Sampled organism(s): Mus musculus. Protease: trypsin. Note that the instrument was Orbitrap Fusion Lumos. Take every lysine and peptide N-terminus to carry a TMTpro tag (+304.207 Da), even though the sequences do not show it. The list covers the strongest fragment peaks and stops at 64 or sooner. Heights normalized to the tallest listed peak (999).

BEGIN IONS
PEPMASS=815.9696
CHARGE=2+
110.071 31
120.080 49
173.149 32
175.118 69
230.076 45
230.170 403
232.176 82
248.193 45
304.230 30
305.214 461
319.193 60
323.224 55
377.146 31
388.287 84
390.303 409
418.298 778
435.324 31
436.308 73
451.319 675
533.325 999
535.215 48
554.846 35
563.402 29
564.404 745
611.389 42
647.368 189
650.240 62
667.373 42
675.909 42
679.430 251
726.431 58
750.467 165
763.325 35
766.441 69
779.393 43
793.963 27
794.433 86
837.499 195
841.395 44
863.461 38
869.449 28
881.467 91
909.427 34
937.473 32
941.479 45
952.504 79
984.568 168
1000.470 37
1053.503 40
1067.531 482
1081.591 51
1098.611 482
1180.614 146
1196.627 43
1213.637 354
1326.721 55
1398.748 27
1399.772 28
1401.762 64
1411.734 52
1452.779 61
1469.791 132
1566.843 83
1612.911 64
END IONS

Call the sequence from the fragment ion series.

The neutral mass calculated from the precursor m/z 815.9696 and charge 2+ is 1629.925 Da.

Series: y; read from: C-terminus; start: water plus a proton (19.018):
y1 451.319: +432.301 = K(+304.21)
y2 564.404: +113.085 = L/I
y3 679.430: +115.026 = D
y4 750.467: +71.037 = A
y5 837.499: +87.032 = S
y6 984.568: +147.069 = F
y7 1098.611: +114.043 = N
y8 1213.637: +115.026 = tentatively D
How far from the last y ion to MH+? 417.29 = L/I with the terminal +304.21

For the b series, read from the N-terminus and start from a proton (1.007):
b1 418.298: +417.291 = L/I with the terminal +304.21
b2 533.325: +115.027 = tentatively D
b3 647.368: +114.043 = N
b4 794.433: +147.065 = F
b5 881.467: +87.034 = S
b6 952.504: +71.037 = A
b7 1067.531: +115.027 = D
b8 1180.614: +113.083 = L/I
MH+ minus water minus the last b ion: 432.31 = K(+304.21)

The steps fix L(115.027 Da)NFSADLK, where a mass stands for residues that they leave open. Mass does not tell L from I, so L stands for either.

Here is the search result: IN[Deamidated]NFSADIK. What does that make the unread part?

115.027 Da is N[Deamidated], whose residues add up to 115.027.
Total: 1629.922 Da calculated, 1629.925 Da from the precursor.

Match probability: 99%
Marked peaks: 451.319 -> y1, 564.404 -> y2, 679.430 -> y3, 750.467 -> y4, 837.499 -> y5, 984.568 -> y6, 1098.611 -> y7, 1213.637 -> y8, 418.298 -> b1, 533.325 -> b2, 647.368 -> b3, 794.433 -> b4, 881.467 -> b5, 952.504 -> b6, 1067.531 -> b7, 1180.614 -> b8, 1081.591 -> y7-NH3, 863.461 -> b5-H2O, 390.303 -> a1, 766.441 -> a4, 230.076 -> internal N[Deamidated]N, 377.146 -> internal N[Deamidated]NF, 120.080 -> imm(F), 305.214 -> intact tag